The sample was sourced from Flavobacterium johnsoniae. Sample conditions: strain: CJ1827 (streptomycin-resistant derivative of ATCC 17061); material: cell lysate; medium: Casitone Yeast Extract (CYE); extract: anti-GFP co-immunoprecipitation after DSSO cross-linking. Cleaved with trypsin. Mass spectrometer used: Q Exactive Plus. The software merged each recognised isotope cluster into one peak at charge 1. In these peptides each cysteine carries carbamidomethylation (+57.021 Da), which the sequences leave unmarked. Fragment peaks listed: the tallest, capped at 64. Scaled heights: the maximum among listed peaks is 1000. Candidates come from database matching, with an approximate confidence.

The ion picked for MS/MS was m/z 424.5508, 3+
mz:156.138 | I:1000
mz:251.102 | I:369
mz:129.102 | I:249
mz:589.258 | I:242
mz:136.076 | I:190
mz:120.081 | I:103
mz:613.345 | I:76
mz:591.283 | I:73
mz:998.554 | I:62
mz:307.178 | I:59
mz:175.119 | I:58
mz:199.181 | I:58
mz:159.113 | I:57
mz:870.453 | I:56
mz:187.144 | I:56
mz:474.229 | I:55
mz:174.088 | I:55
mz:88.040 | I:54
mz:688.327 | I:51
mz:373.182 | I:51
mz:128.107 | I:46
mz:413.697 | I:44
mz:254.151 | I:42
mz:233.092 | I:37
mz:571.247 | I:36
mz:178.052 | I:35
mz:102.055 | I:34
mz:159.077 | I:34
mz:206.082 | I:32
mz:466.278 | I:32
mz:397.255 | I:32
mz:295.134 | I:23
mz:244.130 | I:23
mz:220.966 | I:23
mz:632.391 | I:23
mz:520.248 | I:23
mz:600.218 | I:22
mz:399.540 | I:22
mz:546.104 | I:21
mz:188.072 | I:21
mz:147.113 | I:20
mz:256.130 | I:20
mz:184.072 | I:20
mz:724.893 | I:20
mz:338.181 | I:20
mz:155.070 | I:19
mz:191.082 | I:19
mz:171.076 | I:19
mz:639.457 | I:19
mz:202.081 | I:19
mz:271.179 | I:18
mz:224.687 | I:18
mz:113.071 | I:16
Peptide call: GTDKAGEFYRK 0.99
Molecular formula: C56H86N16O18 | Monoisotopic mass: 1270.6306 Da | Intensity explained: 25% | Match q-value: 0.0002
Assigned peaks:
- 129.10: y1-H2O
- 136.08: imm. Y
- 120.08: imm. F
- 613.35: y4
- 998.55: y8
- 307.18: y4++
- 870.45: y7
- 88.04: imm. D
- 102.06: imm. E
- 159.08: b2
- 466.28: y3
- 147.11: y1